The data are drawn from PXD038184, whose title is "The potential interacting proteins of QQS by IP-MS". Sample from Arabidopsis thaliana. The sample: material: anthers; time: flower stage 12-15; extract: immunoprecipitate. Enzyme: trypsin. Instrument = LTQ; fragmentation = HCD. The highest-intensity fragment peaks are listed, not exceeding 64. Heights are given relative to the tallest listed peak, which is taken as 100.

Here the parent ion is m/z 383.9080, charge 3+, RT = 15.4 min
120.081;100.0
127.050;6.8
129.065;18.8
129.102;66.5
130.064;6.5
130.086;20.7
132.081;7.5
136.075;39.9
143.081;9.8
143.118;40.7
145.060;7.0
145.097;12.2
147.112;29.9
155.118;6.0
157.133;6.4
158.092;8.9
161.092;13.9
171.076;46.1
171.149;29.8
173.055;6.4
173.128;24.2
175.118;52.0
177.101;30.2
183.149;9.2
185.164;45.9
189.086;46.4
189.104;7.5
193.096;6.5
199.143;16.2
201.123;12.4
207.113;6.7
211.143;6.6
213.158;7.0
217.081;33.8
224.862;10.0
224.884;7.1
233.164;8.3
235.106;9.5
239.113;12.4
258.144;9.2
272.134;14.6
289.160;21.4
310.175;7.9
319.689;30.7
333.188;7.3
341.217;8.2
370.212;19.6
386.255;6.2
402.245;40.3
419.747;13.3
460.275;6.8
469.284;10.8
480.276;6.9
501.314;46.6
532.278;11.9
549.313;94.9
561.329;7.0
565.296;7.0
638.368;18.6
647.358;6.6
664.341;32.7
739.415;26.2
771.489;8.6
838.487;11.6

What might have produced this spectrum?
VIVVTHGGVLR [probable, 85%]

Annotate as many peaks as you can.
175.118 y(1) +R
501.314 y(5)
638.368 y(6) +H
319.689 y(6)++
739.415 y(7) +T
370.212 y(7)++
838.487 y(8) +V
419.747 y(8)++
469.284 y(9)++ +V
213.158 b(2) +VI
158.092 y(1)-NH3
460.275 y(9)-H2O++
185.164 a(2)

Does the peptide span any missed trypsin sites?
The peptide contains none.

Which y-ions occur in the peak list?
y1, y5, y6, y7, y8 and y9.